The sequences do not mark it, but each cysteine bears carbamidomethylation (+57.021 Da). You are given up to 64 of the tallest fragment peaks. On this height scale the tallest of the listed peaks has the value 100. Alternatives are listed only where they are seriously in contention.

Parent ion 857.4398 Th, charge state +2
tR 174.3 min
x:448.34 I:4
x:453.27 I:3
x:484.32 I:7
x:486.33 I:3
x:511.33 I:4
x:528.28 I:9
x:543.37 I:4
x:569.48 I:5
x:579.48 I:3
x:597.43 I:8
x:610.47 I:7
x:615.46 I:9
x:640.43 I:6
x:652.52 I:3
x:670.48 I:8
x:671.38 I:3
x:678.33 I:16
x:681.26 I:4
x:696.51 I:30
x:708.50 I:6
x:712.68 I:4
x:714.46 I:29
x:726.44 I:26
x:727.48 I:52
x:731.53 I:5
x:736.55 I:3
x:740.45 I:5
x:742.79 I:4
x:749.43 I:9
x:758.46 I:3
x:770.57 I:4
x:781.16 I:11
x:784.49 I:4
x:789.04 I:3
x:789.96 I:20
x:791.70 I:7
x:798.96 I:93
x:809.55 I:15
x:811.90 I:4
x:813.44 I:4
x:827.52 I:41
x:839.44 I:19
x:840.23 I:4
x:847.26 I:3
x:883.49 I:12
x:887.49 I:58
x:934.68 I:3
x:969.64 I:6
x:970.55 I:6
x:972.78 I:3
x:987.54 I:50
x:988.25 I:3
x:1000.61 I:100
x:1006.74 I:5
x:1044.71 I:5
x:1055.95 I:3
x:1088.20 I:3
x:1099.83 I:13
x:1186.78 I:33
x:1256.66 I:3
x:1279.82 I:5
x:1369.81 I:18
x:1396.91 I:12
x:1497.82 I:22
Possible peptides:
1. DTTPLSVLCGPDIQVV (high)
Modified residues: only the fixed ones
Formula: C74H124N18O26S
Error: -0.3 ppm
Share of listed intensity explained: 60%
Cleavages seen: 9 of 15
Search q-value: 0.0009
Observed mass: 1712.865 Da
Order not fixed by the main ion series: D1-T3, P4-L5, P11-D12, Q14-V16
Annotated peaks:
x:448.34 I:4 label:unknown
x:453.27 I:3 label:unknown
x:484.32 I:7 label:unknown
x:486.33 I:3 label:unknown
x:511.33 I:4 label:b5-NH3
x:528.28 I:9 label:b5
x:543.37 I:4 label:unknown
x:569.48 I:5 label:unknown
x:579.48 I:3 label:unknown
x:597.43 I:8 label:b6-H2O
x:610.47 I:7 label:unknown
x:615.46 I:9 label:b6
x:640.43 I:6 label:unknown
x:652.52 I:3 label:y6-H2O
x:670.48 I:8 label:y6
x:671.38 I:3 label:y6+i
x:678.33 I:16 label:unknown
x:681.26 I:4 label:unknown
x:696.51 I:30 label:b7-H2O
x:708.50 I:6 label:unknown
x:712.68 I:4 label:unknown
x:714.46 I:29 label:b7
x:726.44 I:26 label:unknown
x:727.48 I:52 label:y7
x:731.53 I:5 label:unknown
x:736.55 I:3 label:unknown
x:740.45 I:5 label:unknown
x:742.79 I:4 label:unknown
x:749.43 I:9 label:unknown
x:758.46 I:3 label:unknown
x:770.57 I:4 label:unknown
x:781.16 I:11 label:unknown
x:784.49 I:4 label:unknown
x:789.04 I:3 label:unknown
x:789.96 I:20 label:unknown
x:791.70 I:7 label:unknown
x:798.96 I:93 label:unknown
x:809.55 I:15 label:b8-H2O
x:811.90 I:4 label:unknown
x:813.44 I:4 label:unknown
x:827.52 I:41 label:b8
x:839.44 I:19 label:unknown
x:840.23 I:4 label:unknown
x:847.26 I:3 label:unknown
x:883.49 I:12 label:unknown
x:887.49 I:58 label:y8
x:934.68 I:3 label:unknown
x:969.64 I:6 label:b9-H2O
x:970.55 I:6 label:unknown
x:972.78 I:3 label:unknown
x:987.54 I:50 label:b9
x:988.25 I:3 label:unknown
x:1000.61 I:100 label:y9
x:1006.74 I:5 label:unknown
x:1044.71 I:5 label:b10
x:1055.95 I:3 label:unknown
x:1088.20 I:3 label:unknown
x:1099.83 I:13 label:y10
x:1186.78 I:33 label:y11
x:1256.66 I:3 label:b12
x:1279.82 I:5 label:unknown
x:1369.81 I:18 label:b13
x:1396.91 I:12 label:y13
x:1497.82 I:22 label:b14 or y14

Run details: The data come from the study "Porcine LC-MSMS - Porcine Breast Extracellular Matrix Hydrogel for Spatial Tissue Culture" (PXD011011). The sample was sourced from Sus scrofa domesticus. Peptides were generated by digestion with trypsin. Acquired on LTQ Orbitrap Elite. Fragment m/z values are accurate only to about 0.5.